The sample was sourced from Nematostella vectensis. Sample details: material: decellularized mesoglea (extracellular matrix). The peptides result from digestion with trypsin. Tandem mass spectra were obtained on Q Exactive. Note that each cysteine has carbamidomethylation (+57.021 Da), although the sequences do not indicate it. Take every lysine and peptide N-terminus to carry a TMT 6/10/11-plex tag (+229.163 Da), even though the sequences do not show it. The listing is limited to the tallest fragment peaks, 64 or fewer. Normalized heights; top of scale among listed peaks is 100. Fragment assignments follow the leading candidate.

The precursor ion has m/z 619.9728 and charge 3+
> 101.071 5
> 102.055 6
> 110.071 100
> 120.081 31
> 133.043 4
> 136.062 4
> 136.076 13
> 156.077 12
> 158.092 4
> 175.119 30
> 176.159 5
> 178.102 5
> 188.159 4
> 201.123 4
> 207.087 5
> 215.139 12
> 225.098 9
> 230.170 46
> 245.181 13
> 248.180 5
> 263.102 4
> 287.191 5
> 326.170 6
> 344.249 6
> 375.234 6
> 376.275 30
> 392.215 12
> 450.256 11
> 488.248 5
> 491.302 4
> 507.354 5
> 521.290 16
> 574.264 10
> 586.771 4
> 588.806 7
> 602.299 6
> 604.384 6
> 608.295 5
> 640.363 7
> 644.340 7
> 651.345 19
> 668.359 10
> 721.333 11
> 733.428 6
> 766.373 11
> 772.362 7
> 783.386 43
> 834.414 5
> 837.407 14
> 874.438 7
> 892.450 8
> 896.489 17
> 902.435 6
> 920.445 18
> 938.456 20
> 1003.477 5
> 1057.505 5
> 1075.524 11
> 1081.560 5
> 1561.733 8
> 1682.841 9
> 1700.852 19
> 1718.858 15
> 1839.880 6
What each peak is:
immonium E: 102.055
immonium H: 110.071
immonium F: 120.081
immonium Y: 136.076
y1-NH3: 158.092
y1: 175.119
int. TV: 201.123
whole tag: 230.170
int. FN(+0.98): 263.102
b1: 287.191
y3: 375.234
b2: 450.256
b3: 521.290
y10-H2O^2+: 586.771
a4: 640.363
y5: 651.345
b4: 668.359
y6: 766.373
b5: 783.386
y7: 837.407
a6: 892.450
b6-H2O: 902.435
b6: 920.445
y8: 938.456
b7-H2O: 1003.477
y9-H2O: 1057.505
y9: 1075.524
First choice: GYAFN(+0.98)HTADFETVR [99%]
Chemical formula: C81[13C]4H121N20[15N]O26 | Error: +3.7 ppm | Explained intensity: 60% | Bond coverage: 11 of 13 | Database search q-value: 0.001 | Protein: Uncharacterized protein (NEMVEDRAFT_v1g186733, A7S7W1) | Residues: 201-214 | Neutral mass: 1856.897 Da | Order not fixed by the main ion series: F10-E11, T12-V13